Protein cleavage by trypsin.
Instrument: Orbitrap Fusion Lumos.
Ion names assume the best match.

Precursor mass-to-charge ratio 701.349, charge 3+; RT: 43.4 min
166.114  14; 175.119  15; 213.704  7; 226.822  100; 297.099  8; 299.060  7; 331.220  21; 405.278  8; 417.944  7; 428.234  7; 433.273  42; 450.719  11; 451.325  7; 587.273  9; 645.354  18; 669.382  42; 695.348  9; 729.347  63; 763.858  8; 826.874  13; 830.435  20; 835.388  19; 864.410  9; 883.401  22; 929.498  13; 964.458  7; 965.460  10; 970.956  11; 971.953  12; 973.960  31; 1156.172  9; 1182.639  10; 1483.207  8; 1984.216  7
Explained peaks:
166.114  y2^2+
175.119  y1
331.220  y2
405.278  a1
428.234  y3-H2O
433.273  b1
450.719  y7^2+
587.273  y9^2+
645.354  b3
695.348  prec-H2O^3+
729.347  y12^2+
826.874  y14-NH3^2+
830.435  b5
835.388  y14^2+
883.401  y7-NH3
929.498  b6
964.458  b14^2+
Shortlist:
1. (+304.21)-QPN(+0.98)GQVWSPQNDDRR | 99%
Modifications: a TMTpro tag on the N-terminus and deamidation on N3
Chemical formula: C82[13C]7H137N27[15N]2O30
Calculated monoisotopic mass: 2101.0262 Da
Cleavages seen: 7 of 14